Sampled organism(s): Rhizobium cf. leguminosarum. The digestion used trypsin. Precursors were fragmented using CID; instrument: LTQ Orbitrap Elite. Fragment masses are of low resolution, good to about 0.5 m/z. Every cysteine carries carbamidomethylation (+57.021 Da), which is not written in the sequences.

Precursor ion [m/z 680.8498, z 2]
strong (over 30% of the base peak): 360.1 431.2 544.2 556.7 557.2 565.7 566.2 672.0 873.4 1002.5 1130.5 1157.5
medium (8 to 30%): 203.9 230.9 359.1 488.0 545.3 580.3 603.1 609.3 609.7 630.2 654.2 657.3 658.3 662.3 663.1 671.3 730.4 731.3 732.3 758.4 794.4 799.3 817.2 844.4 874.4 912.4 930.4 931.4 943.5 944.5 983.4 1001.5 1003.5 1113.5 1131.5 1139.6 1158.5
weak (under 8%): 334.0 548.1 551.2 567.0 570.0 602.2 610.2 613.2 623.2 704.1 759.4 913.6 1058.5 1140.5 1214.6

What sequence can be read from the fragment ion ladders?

The precursor at m/z 680.8498 with charge 2+ has a neutral mass of 1359.685 Da.

y series, read from the C-terminus, starting from water plus a proton (19.018):
y2 203.9: +184.9 = tentatively A + N, or G + K/Q, order unknown
y? 360.1: +156.2 = tentatively R, or G + V, order unknown
y? 431.2: +71.1 = A
y? 544.2: +113.0 = L/I
y? 657.3: +113.1 = L/I
y? 758.4: +101.1 = T
y? 873.4: +115.0 = D
y? 1002.5: +129.1 = E
y? 1130.5: +128.0 = K/Q
Gap between the last y ion and the whole peptide (MH+): 230.2 = tentatively D + D, or E + T, or M + V, order unknown

b series read N-terminus first; origin at a proton (1.007):
b? 359.1: +358.1 = a gap that this step does not resolve
b? 488.0: +128.9 = E
b? 603.1: +115.1 = D
b? 704.1: +101.0 = T
b? 817.2: +113.1 = L/I
b? 930.4: +113.2 = L/I
b? 1001.5: +71.1 = A
b? 1058.5: +57.0 = G
b? 1157.5: +99.0 = V
b? 1214.6: +57.1 = G
From the last b ion up to MH+ less water: 128.1 = K/Q

These singly charged ions give only part of the sequence: (230.2 Da)(K/Q)EDTLLAGVG(K/Q). Mass does not tell L from I, so L stands for either.

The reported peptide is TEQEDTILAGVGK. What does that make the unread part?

TE accounts for the 230.2 gap (calc. 230.090).
The peptide's calculated mass is 1359.688 Da.

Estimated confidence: almost certain
Labelled peaks:
203.9  y2
359.1  b3
360.1  y4
431.2  y5
488.0  b4
544.2  y6
545.3  y6 M+1
565.7  y11++
603.1  b5
630.2  y12++
657.3  y7
672.0  precursor-H2O++
704.1  b6
758.4  y8
759.4  y8 M+1
799.3  b7-H2O
817.2  b7
873.4  y9
874.4  y9 M+1
912.4  b8-H2O
930.4  b8
931.4  b8 M+1
983.4  b9-H2O
1001.5  b9
1002.5  y10
1003.5  y10 M+1
1058.5  b10
1130.5  y11
1131.5  y11 M+1
1157.5  b11
1158.5  b11 M+1
1214.6  b12